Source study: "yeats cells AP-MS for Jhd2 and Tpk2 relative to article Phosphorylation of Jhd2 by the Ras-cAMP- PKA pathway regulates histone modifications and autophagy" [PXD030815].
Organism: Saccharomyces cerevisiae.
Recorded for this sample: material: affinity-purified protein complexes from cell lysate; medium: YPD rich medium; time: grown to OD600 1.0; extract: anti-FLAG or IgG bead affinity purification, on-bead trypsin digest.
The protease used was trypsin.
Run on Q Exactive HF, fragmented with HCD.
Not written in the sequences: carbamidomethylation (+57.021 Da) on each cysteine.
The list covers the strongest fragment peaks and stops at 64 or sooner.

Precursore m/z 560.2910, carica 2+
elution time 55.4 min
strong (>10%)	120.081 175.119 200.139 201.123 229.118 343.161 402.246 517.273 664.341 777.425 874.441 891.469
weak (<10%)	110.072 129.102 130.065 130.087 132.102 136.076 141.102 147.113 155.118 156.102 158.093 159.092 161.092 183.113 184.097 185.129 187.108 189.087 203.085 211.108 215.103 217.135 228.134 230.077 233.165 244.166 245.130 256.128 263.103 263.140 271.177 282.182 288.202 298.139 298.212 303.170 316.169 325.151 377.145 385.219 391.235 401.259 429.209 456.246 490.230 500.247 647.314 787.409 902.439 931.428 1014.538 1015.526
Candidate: DLNLFDNLR
Assignment confidence: firm, 99%
PTMs: none
Chemical formula: C49H78N14O16
Monoisotopic mass: 1118.5720 Da
Error: -4.1 ppm
From protein: Cystathionine beta-synthase (CYS4, P32582)
Measured neutral mass: 1118.567 Da
Termini: one end was not made by the enzyme
Order not shown by the fragments: D1-L2
Marked peaks: 120.081: imm F, 158.093: y1-NH3, 175.119: y1, 200.139: int LN-CO, 201.123: a2, 211.108: b2-H2O, 228.134: int LN, 229.118: b2, 230.077: int DN, 263.103: int FD, 271.177: y2-NH3, 288.202: y2, 325.151: b3-H2O, 343.161: b3, 377.145: int FDN, 385.219: y3-NH3, 402.246: y3, 456.246: b4, 490.230: int NLFD, 500.247: y4-NH3, 517.273: y4, 647.314: y5-NH3, 664.341: y5, 777.425: y6, 874.441: y7-NH3, 891.469: y7